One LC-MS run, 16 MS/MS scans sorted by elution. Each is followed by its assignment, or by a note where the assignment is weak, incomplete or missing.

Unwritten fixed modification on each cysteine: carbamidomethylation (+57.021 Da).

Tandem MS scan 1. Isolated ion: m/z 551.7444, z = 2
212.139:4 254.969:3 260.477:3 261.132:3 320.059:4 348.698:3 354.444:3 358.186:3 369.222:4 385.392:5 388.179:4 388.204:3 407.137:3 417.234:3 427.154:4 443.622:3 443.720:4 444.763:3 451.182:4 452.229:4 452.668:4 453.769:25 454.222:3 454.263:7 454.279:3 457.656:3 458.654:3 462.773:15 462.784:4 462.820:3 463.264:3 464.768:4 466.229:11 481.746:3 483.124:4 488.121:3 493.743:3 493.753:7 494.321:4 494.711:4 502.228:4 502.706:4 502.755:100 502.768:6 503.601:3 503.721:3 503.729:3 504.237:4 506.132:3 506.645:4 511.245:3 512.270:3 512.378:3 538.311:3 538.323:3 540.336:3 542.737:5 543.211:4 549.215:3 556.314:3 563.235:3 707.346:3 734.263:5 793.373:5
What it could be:
* TKS(ph)RT(ph)PPR: 50%
* T(ph)KSRT(ph)PPR: 20%
* T(ph)KS(ph)RTPPR: 15%
* another sequence or form: 15%
These differ only in where the modification sits.
Protein: Serine/arginine repetitive matrix protein 2 (SRRM2, Q9UQ35)
Interpreted peaks for the leading candidate:
ion	m/z
b2-H2O	212.139
y3	369.222
y6-H3PO4²⁺	388.179
y7-H3PO4²⁺	452.229
prec-H3PO4²⁺	502.755
prec-H2O²⁺	542.737
b5	734.263

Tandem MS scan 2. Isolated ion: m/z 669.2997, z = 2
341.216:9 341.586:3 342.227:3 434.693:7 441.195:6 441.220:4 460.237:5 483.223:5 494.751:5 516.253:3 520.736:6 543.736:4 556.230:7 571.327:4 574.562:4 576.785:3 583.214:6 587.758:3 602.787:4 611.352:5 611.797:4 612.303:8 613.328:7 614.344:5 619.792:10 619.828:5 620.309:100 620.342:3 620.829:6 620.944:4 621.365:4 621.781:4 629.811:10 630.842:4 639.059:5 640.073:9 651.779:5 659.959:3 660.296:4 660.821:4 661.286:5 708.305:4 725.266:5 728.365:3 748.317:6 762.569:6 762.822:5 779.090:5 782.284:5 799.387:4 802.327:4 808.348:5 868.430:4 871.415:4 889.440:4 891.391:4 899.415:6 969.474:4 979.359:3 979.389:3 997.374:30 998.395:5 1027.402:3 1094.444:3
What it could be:
* RQSS(ph)ADGSQPPK: 70%
* RQS(ph)SADGSQPPK: 30%
These differ only in where the modification sits.
Protein: Retinoblastoma-binding protein 5 (RBBP5, Q15291)
Interpreted peaks for the leading candidate:
ion	m/z
y3	341.216
b4-H3PO4	441.220
y6	613.328
prec-H3PO4²⁺	620.309
prec-H2O²⁺	660.296
b6	725.266
y7	728.365
b7	782.284
y8	799.387
y9-H3PO4	868.430
b9-H2O	979.359
b9	997.374
b10	1094.444

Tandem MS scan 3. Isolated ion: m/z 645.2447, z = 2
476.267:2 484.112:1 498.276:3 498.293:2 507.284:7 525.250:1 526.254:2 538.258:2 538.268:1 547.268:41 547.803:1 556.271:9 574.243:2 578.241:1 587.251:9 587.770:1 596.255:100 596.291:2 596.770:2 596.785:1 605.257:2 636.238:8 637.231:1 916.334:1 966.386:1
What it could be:
* S(ph)RSHDRS(ph)ER: 40%
* S(ph)RS(ph)HDRSER: 10%
* SRS(ph)HDRS(ph)ER: 10%
* another sequence or form: 40%
These differ only in where the modification sits.
Interpreted peaks for the leading candidate:
ion	m/z
prec-H3PO4²⁺	596.255
prec-H2O²⁺	636.238
y7	966.386

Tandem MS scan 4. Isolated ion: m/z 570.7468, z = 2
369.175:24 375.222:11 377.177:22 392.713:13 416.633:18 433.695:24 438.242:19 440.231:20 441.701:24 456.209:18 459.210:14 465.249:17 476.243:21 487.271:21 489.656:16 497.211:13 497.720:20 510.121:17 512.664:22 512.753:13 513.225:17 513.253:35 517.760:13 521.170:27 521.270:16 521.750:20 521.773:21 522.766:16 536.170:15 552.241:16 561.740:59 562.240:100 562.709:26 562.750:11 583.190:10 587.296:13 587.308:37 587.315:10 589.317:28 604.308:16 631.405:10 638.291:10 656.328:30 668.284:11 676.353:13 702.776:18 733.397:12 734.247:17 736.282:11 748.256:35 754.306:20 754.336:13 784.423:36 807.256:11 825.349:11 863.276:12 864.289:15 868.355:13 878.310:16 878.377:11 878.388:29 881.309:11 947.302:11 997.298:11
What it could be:
* EEKS(ph)PDDLK: 99%
Calculated monoisotopic mass: 1139.4748 Da
Protein: M-phase phosphoprotein 8 (MPHOSPH8, Q99549)
Interpreted peaks:
ion	m/z
b3-H2O	369.175
y3	375.222
y7-H3PO4²⁺	392.713
y7²⁺	441.701
b4-H3PO4	456.209
y8-H2O²⁺	497.211
y8-NH3²⁺	497.720
prec-H3PO4²⁺	521.750
b4-H2O	536.170
prec-H2O²⁺	561.740
prec-NH3²⁺	562.240
y5	587.308
y6-H3PO4	656.328
b6-H3PO4	668.284
y6-H2O	736.282
b6-H2O	748.256
y6	754.306
y7-H3PO4	784.423
b7-H2O	863.276
b7	881.309

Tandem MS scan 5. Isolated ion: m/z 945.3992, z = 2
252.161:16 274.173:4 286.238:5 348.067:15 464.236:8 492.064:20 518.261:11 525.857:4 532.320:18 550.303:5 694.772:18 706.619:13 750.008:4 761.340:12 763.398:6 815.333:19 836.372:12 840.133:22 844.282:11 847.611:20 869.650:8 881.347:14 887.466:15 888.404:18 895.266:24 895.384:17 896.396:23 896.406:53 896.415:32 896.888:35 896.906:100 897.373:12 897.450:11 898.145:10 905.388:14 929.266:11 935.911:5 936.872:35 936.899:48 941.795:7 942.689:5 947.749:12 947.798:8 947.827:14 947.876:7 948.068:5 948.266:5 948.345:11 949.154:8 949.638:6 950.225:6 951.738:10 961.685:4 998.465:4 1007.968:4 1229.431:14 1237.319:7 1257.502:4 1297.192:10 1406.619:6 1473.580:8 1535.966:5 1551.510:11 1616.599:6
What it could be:
* KNSSTDQGS(ph)DEEGSLQK: 75%
* KNSSTDQGSDEEGS(ph)LQK: 15%
These differ only in where the modification sits.
Protein: General transcription factor 3C polypeptide 1 (GTF3C1, Q12789)
Interpreted peaks for the leading candidate:
ion	m/z
b5	518.261
b7	761.340
y16²⁺	881.347
y8-NH3	888.404
prec-H3PO4²⁺	896.406
prec-H3PO4²⁺+i	896.906
prec-NH3²⁺	936.872
b11	1229.431
y11	1257.502
y13	1473.580

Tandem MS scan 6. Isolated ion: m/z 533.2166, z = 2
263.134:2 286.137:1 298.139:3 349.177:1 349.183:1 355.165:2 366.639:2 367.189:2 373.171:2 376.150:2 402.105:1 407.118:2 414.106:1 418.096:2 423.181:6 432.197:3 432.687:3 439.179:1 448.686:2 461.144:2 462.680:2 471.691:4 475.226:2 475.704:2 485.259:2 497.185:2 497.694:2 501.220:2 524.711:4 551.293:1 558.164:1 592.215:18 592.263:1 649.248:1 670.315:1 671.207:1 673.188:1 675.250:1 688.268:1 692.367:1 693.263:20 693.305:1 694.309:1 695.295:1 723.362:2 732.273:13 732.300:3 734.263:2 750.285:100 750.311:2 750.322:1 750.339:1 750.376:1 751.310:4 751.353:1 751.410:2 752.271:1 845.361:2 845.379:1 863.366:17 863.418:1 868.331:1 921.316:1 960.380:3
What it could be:
* DSLGTY(ph)SSR: 99%
Calculated monoisotopic mass: 1064.4176 Da
Protein: 182 kDa tankyrase-1-binding protein (TNKS1BP1, Q9C0C2)
Interpreted peaks:
ion	m/z
b3-H2O	298.139
y3	349.183
b4-H2O	355.165
y6-H2O²⁺	366.639
b4	373.171
int. GTY(ph)	402.105
y7-H2O²⁺	423.181
y8²⁺	475.704
y4	592.215
y5-H2O	675.250
y5	693.263
y6-H2O	732.273
y6	750.285
y7-H2O	845.361
y7	863.366

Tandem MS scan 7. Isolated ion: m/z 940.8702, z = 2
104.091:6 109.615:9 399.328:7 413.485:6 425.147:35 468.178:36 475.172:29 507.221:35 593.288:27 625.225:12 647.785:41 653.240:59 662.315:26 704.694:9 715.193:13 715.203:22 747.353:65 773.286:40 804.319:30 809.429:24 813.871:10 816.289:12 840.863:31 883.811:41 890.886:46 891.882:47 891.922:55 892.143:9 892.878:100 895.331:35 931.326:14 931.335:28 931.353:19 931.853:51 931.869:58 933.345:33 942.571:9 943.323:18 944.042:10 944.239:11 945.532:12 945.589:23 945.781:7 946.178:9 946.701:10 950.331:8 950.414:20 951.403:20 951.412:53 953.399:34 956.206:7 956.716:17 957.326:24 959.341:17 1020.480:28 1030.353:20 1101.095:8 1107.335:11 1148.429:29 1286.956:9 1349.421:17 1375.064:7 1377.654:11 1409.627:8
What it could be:
* GRSS(ph)NAYDPSQMCAEK: 50%
* GRS(ph)SNAYDPSQMCAEK: 30%
* GRSSNAY(ph)DPSQMCAEK: 10%
These differ only in where the modification sits.
Protein: Bromodomain adjacent to zinc finger domain protein 1A (BAZ1A, Q9NRL2)
Interpreted peaks for the leading candidate:
ion	m/z
y4	507.221
b6	653.240
b7	816.289
prec-H3PO4²⁺	891.882
b8	931.335
prec-H2O²⁺	931.869
y8	950.414

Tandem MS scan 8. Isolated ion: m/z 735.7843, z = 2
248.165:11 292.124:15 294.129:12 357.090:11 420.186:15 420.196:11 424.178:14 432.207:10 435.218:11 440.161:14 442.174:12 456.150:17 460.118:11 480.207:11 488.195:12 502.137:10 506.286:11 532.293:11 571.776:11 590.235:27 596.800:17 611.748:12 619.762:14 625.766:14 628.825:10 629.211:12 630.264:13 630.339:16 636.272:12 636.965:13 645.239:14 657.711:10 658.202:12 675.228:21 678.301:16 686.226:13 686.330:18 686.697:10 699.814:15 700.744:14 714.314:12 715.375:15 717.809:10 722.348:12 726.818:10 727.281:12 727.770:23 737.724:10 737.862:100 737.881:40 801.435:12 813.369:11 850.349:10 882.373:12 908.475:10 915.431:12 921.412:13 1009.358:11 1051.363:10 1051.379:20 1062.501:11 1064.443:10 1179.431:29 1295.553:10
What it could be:
* YQQGDFGY(ph)CPR: 90%
Calculated monoisotopic mass: 1469.5435 Da
Protein: Casein kinase II subunit beta (CSNK2B, P67870)
Interpreted peaks:
ion	m/z
b2	292.124
b3	420.186
y3	432.207
y6²⁺	440.161
y10-H2O²⁺	645.239
y4-NH3	658.202
y4	675.228
y8	1051.363
y9	1179.431

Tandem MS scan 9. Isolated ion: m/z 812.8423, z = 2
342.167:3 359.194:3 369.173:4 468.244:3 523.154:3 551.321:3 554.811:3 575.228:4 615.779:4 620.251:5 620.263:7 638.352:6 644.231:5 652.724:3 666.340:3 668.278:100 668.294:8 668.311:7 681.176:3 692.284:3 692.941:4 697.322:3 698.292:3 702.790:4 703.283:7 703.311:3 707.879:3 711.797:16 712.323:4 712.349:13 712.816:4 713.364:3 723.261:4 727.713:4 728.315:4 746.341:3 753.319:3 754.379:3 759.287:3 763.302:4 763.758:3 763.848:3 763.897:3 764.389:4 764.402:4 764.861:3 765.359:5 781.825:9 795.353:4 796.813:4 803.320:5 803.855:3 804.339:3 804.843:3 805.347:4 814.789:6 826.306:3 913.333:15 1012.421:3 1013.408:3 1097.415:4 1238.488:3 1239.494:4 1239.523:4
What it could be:
* TTSPPEVSGYSY(ph)EK: 35%
* TTSPPEVSGY(ph)SYEK: 35%
* TTSPPEVSGYS(ph)YEK: 15%
These differ only in where the modification sits.
Protein: Microtubule-associated protein 1B (MAP1B, P46821)
Interpreted peaks for the leading candidate:
ion	m/z
b4-H2O	369.173
y11²⁺	668.278
y12-H2O²⁺	702.790
y12-NH3²⁺	703.283
y12²⁺	711.797
b7	712.349
y13-H2O²⁺	753.319
prec-H3PO4²⁺	763.848
prec-NH3²⁺	804.339
prec-NH3²⁺+i	804.843
prec-NH3²⁺+2i	805.347
y6	826.306
y7	913.333
y8	1012.421
y10	1238.488
y10+i	1239.494

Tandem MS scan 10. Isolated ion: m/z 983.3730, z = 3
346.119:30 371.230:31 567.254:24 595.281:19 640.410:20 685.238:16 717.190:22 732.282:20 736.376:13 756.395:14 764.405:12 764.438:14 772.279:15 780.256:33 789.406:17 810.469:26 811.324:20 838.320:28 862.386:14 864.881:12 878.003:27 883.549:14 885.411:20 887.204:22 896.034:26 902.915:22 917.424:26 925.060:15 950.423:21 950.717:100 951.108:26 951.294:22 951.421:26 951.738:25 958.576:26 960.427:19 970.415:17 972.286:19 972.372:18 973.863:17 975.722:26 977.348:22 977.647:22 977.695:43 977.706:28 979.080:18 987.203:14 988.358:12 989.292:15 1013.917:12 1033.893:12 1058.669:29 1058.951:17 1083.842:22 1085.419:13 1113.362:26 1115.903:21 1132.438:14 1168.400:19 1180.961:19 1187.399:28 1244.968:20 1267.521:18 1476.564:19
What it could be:
* DDSTHESLSQES(ph)ES(ph)EEDGIHVDSQK: 25%
* DDSTHESLSQES(ph)ESEEDGIHVDS(ph)QK: 10%
* DDSTHESLSQESES(ph)EEDGIHVDS(ph)QK: 10%
* another sequence or form: 55%
These differ only in where the modification sits.
Interpreted peaks for the leading candidate:
ion	m/z
b6	685.238
b7	772.279
y14-H3PO4²⁺	811.324
prec-H3PO4³⁺	950.717
b9	972.372
prec-NH3³⁺	977.695
y19²⁺	1132.438
b22-H3PO4²⁺	1244.968

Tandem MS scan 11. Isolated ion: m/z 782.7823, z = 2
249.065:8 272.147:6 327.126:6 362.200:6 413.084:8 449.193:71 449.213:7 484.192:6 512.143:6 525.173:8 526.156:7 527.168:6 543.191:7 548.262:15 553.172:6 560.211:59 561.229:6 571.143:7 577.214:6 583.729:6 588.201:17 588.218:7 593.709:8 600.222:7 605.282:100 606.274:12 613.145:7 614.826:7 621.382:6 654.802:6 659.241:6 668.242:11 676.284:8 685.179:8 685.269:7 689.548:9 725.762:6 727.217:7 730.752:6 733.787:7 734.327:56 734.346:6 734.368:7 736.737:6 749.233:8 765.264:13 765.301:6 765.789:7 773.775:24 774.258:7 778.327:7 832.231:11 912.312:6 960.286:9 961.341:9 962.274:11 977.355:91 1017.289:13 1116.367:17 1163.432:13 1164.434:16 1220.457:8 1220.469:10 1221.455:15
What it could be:
* NDDGWY(ph)EGVCNR: 99%
Calculated monoisotopic mass: 1563.5450 Da
Protein: Abl interactor 1 (ABI1, Q8IZP0)
Interpreted peaks:
ion	m/z
y3	449.193
y4	548.262
a5	560.211
b5	588.201
y5	605.282
y10-H2O²⁺	659.241
y10²⁺	668.242
y11²⁺	725.762
prec-H3PO4²⁺	733.787
y6	734.327
prec-H2O²⁺	773.775
prec-NH3²⁺	774.258
b7	960.286
y7	977.355
b8	1017.289
b9	1116.367
y8	1163.432
y8+i	1164.434
y9	1220.457

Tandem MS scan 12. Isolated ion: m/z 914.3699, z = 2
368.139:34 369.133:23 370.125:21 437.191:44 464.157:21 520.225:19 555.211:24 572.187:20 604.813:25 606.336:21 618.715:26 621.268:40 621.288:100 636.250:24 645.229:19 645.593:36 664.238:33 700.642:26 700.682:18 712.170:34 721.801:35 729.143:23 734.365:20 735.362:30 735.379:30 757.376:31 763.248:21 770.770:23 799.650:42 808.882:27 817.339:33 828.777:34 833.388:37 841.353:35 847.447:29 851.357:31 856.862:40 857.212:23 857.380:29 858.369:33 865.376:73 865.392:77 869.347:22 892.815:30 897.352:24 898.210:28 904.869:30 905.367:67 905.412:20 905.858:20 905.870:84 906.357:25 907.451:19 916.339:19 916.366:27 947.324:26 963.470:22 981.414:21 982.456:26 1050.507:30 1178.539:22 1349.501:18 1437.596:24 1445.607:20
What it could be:
* QPCPS(ph)ESDIITEEDK: 80%
* QPCPSES(ph)DIITEEDK: 10%
These differ only in where the modification sits.
Protein: PC4 and SFRS1-interacting protein (PSIP1, O75475)
Interpreted peaks for the leading candidate:
ion	m/z
b3-H2O	368.139
y4	520.225
y5	621.268
y12²⁺	721.801
y6	734.365
y14-H2O²⁺	841.353
y7	847.447
prec-H3PO4²⁺	865.376
prec-H2O²⁺	905.367
prec-NH3²⁺	905.858
prec-H2O²⁺+i	905.870
prec-NH3²⁺+i	906.357
y10	1178.539

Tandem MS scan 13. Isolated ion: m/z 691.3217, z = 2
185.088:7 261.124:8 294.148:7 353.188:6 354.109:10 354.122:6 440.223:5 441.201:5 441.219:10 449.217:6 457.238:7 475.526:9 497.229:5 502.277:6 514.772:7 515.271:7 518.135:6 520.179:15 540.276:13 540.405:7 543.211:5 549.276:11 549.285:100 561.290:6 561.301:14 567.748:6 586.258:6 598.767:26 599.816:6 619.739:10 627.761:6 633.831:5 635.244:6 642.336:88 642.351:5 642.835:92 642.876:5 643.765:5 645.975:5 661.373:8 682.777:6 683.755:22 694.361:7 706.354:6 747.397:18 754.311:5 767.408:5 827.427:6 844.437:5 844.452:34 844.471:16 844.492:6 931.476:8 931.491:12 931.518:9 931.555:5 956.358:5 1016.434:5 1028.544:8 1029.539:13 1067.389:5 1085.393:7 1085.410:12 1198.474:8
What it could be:
* SVS(ph)PSPSVLSEGR: 95%
Calculated monoisotopic mass: 1380.6286 Da
Protein: Calcium-dependent secretion activator 2 (CADPS2, Q86UW7)
Interpreted peaks:
ion	m/z
b4-H3PO4	353.188
b3	354.109
b5-H3PO4	440.223
y9-H2O²⁺	457.238
y10²⁺	514.772
y10²⁺+i	515.271
b5-H2O	520.179
y11-H3PO4²⁺	549.285
y5	561.301
b6	635.244
prec-H3PO4²⁺	642.336
y6-H2O	642.351
prec-H3PO4²⁺+i	642.835
y7	747.397
y8-NH3	827.427
y8	844.452
y9	931.491
y10	1028.544

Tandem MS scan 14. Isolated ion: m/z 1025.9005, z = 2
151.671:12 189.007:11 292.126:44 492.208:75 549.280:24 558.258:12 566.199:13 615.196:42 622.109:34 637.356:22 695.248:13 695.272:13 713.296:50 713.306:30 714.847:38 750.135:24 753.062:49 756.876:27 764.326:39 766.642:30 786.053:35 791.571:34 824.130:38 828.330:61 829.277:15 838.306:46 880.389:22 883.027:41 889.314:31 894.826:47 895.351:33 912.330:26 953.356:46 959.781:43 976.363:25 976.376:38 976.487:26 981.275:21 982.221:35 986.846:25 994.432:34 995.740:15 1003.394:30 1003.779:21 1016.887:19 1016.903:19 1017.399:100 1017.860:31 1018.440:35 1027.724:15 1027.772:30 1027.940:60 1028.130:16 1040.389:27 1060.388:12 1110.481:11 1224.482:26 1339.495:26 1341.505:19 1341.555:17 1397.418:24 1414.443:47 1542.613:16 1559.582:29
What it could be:
* VYNDGYDDDNY(ph)DYIVK: 95%
Calculated monoisotopic mass: 2049.7881 Da
Protein: Dual specificity tyrosine-phosphorylation-regulated kinase 1A (DYRK1A, Q13627)
Interpreted peaks:
ion	m/z
b4	492.208
y5	637.356
b6-NH3	695.272
y6	880.389
y14²⁺	894.826
y15²⁺	976.363
y7	994.432
prec-H2O²⁺	1016.903
prec-NH3²⁺	1017.399
y9	1224.482
y10	1339.495
b11-NH3	1397.418
b11	1414.443
y12	1559.582

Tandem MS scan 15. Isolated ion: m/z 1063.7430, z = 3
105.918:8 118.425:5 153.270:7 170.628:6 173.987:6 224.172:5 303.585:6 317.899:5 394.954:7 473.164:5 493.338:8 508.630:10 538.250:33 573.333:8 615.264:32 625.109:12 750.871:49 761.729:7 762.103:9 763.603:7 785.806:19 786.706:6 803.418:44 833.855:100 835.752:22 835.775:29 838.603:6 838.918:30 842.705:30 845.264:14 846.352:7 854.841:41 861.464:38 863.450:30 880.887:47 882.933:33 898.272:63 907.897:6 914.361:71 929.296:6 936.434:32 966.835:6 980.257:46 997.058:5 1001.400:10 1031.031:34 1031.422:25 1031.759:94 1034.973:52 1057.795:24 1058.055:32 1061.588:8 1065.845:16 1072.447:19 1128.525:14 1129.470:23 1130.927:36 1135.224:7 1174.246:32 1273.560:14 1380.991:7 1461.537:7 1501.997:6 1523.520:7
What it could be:
* S(ph)IDTESQGSSHFS(ph)PPDDIGSAESNCNYK: 20%
* S(ph)IDTESQGS(ph)SHFSPPDDIGSAESNCNYK: 10%
* S(ph)IDTESQGSS(ph)HFSPPDDIGSAESNCNYK: 10%
* another sequence or form: 60%
These differ only in where the modification sits.
Interpreted peaks for the leading candidate:
ion	m/z
b6-H3PO4	615.264
y15²⁺	833.855
y7	914.361
prec-NH3³⁺	1058.055
y9	1072.447
y10	1129.470
b13	1523.520

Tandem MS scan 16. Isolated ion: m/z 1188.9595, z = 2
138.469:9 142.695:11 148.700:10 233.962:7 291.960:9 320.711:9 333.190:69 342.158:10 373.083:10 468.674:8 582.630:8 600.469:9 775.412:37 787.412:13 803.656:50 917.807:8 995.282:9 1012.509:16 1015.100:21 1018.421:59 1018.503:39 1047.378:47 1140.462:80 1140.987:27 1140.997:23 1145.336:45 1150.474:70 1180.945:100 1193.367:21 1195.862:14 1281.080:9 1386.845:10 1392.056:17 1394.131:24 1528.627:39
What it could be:
* LMHNAS(ph)DS(ph)EVDQDDVVEWK: 90%
Calculated monoisotopic mass: 2375.9018 Da
Protein: Activity-dependent neuroprotector homeobox protein (ADNP, Q9H2P0)
Interpreted peaks:
ion	m/z
y2	333.190
y6	775.412
y8	1018.503
b9-H3PO4	1047.378
b9	1145.336
y12	1528.627

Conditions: The sample was taken from Homo sapiens. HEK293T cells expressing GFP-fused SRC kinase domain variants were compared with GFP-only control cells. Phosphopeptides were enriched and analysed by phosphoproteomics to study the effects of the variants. Recorded for this sample: strain: HEK293T; material: cell lysate; extract: TiO2 phosphopeptide enrichment. The protease here was trypsin.